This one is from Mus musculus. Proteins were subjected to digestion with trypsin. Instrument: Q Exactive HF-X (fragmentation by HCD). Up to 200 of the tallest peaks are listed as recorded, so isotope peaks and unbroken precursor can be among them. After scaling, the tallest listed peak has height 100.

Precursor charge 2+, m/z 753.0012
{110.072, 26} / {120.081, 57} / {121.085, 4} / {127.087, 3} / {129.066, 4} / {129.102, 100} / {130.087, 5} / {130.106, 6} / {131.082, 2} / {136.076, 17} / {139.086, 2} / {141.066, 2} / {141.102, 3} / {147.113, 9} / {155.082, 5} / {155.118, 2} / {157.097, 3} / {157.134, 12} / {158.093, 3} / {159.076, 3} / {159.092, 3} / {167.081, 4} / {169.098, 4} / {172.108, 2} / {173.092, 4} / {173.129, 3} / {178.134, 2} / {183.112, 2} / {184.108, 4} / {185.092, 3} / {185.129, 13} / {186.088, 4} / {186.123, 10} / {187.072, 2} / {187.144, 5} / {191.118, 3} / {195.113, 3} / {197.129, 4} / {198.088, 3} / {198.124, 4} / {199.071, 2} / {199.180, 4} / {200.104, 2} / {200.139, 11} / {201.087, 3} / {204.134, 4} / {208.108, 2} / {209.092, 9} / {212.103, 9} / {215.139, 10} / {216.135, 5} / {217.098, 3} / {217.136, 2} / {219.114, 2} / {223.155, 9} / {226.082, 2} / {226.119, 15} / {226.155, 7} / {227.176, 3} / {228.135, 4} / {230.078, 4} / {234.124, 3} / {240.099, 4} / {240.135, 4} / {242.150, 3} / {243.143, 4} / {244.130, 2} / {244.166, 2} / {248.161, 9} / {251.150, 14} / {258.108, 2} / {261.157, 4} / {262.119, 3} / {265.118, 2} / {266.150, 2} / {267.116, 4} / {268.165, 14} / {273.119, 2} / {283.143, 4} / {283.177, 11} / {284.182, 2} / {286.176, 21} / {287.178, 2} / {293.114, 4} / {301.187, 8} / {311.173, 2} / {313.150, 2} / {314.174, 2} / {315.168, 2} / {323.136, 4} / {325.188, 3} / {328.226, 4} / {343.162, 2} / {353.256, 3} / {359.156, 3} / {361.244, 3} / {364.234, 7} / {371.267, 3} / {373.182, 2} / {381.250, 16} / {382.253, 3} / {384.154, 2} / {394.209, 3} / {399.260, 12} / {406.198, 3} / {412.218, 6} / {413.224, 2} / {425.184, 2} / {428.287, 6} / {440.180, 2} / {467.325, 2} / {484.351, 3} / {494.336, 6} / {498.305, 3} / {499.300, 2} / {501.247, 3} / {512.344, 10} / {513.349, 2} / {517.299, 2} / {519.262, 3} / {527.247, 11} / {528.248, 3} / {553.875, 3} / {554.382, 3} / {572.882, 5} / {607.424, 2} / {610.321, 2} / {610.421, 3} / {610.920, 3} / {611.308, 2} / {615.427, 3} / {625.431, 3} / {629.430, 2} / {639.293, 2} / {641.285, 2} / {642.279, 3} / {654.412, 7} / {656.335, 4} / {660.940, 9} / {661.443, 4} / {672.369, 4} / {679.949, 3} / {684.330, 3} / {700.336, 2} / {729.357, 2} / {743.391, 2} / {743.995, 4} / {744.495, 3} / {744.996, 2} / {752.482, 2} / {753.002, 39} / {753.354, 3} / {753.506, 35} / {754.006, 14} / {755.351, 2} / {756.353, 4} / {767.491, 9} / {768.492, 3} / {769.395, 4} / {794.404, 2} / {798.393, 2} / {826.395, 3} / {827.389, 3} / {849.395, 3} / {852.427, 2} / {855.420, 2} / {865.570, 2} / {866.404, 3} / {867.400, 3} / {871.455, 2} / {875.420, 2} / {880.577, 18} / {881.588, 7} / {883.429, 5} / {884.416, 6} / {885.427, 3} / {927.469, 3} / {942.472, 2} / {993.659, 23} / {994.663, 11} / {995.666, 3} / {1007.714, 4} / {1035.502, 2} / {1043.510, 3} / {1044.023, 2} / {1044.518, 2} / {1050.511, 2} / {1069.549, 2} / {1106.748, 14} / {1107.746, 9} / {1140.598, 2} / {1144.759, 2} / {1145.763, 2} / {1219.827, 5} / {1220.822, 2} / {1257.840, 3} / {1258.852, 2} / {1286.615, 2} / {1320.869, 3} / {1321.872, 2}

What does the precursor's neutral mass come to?
Result 1503.988 Da; calc: (m/z − 1.00728) × 2.

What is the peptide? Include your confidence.
ALTLLIILRHLTK (confidence 99%)

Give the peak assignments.
- y1-H2O, 129.102
- p++, 753.002
- p++ M+1, 753.506
- immonium H, 110.072
- y8, 993.659
- b3, 286.176
- y7, 880.577
- b4-H2O, 381.250
- y9, 1106.748
- p++ M+2, 754.006
- b3-H2O, 268.165
- b2, 185.129
- b4, 399.260
- a2, 157.134
- y8 M+1, 994.663
- b5, 512.344
- y2, 248.161
- y1, 147.113
- y6, 767.491
- y11++, 660.940
- y9 M+1, 1107.746
- y5, 654.412
- y7 M+1, 881.588
- y1-H2O M+1, 130.106
- b5-H2O, 494.336
- y1-NH3, 130.087
- y10, 1219.827
- b10++, 572.882
- b9, 1007.714
- y11++ M+1, 661.443
- p-H2O++, 743.995
- internal-LTL, 328.226
- p-H2O++ M+1, 744.495
- y4, 498.305
- b4-H2O M+1, 382.253
- y9++, 553.875
- y10++ M+1, 610.920
- y3, 361.244
- y9++ M+1, 554.382
- b12++, 679.949
- y10++, 610.421
- b11, 1257.840
- a5, 484.351
- y6 M+1, 768.492
- b6, 625.431
- y11, 1320.869
- a4, 371.267
- y8 M+2, 995.666
- y10 M+1, 1220.822
- b5 M+1, 513.349
- b10, 1144.759
- b11++, 629.430
- y11 M+1, 1321.872
- b6-H2O, 607.424
- b10 M+1, 1145.763
- p-H2O++ M+2, 744.996
- b11 M+1, 1258.852
- b3 M+1, 287.178

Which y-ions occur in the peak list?
y1, y2, y3, y4, y5, y6, y7, y8, y9, y10 and y11.